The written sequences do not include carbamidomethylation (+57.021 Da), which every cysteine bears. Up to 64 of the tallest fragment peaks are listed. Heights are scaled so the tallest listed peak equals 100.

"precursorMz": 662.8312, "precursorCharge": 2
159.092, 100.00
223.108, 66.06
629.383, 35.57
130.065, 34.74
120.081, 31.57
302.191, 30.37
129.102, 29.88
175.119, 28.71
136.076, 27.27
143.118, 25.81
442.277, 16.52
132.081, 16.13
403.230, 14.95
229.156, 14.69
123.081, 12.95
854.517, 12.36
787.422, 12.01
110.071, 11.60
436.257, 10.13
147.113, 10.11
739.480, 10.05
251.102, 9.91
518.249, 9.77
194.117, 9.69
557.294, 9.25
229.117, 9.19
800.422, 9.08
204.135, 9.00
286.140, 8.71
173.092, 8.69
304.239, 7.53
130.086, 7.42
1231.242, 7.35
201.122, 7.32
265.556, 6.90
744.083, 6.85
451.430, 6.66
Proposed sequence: SYWTGVLDAQGK [high]
Modifications: none
Calculated monoisotopic mass: 1323.6459 Da
Intensity explained: 43%
Cleavages seen: 6 of 11
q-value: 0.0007
Protein match: Rieske domain-containing protein (PTTT1_LOCUS2448, A0A8J9X0V7)
Location: 126-137
Organism: Phaeodactylum tricornutum
Residues the ladder does not order: S1-Y2, W3-T4, G5-L7, A9-Q10
Fragment assignments: imm. W = 159.092, a2 = 223.108, y1-18 = 129.102, imm. Y = 136.076, y4 = 403.230, y8 = 787.422, y1 = 147.113, b2 = 251.102, y5 = 518.249, y2 = 204.135, y1-17 = 130.086

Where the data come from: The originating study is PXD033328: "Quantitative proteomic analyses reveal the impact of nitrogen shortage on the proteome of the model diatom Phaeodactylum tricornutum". Sample from Phaeodactylum tricornutum. Sample details: strain: Pt1 CCMP2561; material: cells; time: 7 days. The digest was prepared with trypsin. Mass spectrometer Q Exactive HF, fragmentation HCD.